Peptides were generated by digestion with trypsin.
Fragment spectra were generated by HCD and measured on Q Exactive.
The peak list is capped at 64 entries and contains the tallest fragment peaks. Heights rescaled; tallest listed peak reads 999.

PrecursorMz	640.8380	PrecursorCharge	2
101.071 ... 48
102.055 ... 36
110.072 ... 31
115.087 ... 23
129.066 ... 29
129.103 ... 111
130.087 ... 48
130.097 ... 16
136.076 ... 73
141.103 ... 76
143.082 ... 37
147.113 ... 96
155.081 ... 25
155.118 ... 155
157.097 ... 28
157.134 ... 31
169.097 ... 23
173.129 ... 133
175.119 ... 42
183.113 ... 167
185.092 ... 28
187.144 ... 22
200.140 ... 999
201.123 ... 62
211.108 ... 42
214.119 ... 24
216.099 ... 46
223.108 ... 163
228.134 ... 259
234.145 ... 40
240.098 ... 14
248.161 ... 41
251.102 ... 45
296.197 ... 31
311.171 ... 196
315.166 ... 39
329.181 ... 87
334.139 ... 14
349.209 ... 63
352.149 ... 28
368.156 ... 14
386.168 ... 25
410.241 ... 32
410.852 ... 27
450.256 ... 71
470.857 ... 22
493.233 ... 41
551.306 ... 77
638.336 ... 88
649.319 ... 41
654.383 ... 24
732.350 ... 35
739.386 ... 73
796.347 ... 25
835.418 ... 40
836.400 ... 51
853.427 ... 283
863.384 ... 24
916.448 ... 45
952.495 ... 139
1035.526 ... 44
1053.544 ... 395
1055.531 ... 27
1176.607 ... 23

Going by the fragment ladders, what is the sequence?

Given a precursor m/z of 640.8380 and a charge of 2+, the neutral mass equals 1279.661 Da.

We read the y series from the C-terminus, starting from water plus a proton (19.018):
y1 147.113: +128.095 = K
y2 248.161: +101.048 = T
y3 349.209: +101.048 = T
y4 450.256: +101.047 = T
y5 551.306: +101.050 = T
y6 638.336: +87.030 = S
y7 739.386: +101.050 = T
y8 853.427: +114.041 = N
y9 952.495: +99.068 = V
y10 1053.544: +101.049 = T
The gap from the last y ion to the whole peptide (MH+) is 227.12, which corresponds to a gap, perhaps A + R, or L/I + N, or Q + V

The b series is read from the N-terminus and starts from a proton (1.007):
b2 228.134: +227.127 = a gap, perhaps A + R, or L/I + N, or Q + V
b3 329.181: +101.047 = T

These steps get as far as [227.127]TVNTSTTTTK, leaving the gaps open.

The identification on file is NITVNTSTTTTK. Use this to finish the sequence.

227.127 = NI (calculated 227.127)
Peptide mass: 1279.662 Da (calculated).

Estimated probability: 99%
Ions assigned:
y1 147.113
y2 248.161
y3 349.209
y4 450.256
y5 551.306
y6 638.336
y7 739.386
y8 853.427
y9 952.495
y10 1053.544
b2 228.134
b3 329.181
y1-H2O 129.103
y1-NH3 130.087
y8-H2O 835.418
y8-NH3 836.400
y10-H2O 1035.526
b2-NH3 211.108
b3-H2O 311.171
b4-H2O 410.241
a2 200.140
internal TV-CO 173.129
internal TV-H2O 183.113
internal TV 201.123
internal VN 214.119
internal NT 216.099
internal TVN 315.166